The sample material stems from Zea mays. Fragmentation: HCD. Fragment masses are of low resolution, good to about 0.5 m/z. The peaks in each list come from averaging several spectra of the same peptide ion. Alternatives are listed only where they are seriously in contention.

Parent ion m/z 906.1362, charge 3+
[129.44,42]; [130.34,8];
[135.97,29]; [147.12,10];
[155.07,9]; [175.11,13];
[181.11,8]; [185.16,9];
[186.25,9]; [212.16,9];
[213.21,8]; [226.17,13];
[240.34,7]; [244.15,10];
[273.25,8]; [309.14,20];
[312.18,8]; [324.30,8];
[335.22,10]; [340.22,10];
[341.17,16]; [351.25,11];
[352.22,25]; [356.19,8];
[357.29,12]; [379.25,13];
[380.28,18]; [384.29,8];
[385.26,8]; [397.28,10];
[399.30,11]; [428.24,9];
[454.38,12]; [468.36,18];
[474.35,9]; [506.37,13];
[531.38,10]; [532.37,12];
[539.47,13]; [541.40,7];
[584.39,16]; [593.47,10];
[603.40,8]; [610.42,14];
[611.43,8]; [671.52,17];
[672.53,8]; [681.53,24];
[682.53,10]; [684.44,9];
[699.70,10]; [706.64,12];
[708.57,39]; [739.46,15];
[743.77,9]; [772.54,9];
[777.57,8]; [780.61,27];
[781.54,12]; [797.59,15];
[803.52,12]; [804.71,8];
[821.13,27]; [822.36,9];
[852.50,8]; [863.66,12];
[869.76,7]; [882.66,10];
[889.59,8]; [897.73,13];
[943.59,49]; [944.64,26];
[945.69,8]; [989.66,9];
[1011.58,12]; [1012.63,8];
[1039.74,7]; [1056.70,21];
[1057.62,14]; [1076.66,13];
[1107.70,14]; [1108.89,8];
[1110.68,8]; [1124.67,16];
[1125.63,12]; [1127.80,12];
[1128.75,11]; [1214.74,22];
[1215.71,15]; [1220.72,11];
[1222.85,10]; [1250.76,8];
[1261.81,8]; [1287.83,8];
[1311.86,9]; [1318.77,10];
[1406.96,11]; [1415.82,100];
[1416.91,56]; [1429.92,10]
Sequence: SGKPDVSPNELYSQSAIYVAAAHALK 98%
Elemental formula: C121H190N32O39; Share of listed intensity explained: 31%; Bonds covered: 15 of 25; Stretches of unproven order: S1-K3, P4-V6, S7-E10, S13-Q14, H23-L25
Fragment assignments: 147.12 -> y1+; 273.25 -> b3+; 468.36 -> y4+; 506.37 -> b10++; 539.47 -> y5+; 584.39 -> b6+; 610.42 -> y6+; 681.53 -> y7+; 682.53 -> y7+ isotope; 780.61 -> y8+; 781.54 -> y8+ isotope; 943.59 -> y9+; 944.64 -> y9+ isotope; 1011.58 -> b10+; 1012.63 -> b10+ isotope; 1039.74 -> y10-NH3+; 1056.70 -> y10+; 1057.62 -> y10+ isotope; 1107.70 -> y21-H2O++ or b11-NH3+; 1110.68 -> y11-NH3+; 1124.67 -> b11+; 1125.63 -> b11+ isotope; 1127.80 -> y11+; 1128.75 -> y11+ isotope; 1214.74 -> y12+; 1215.71 -> y12+ isotope; 1222.85 -> y23++; 1287.83 -> b12+; 1429.92 -> y14+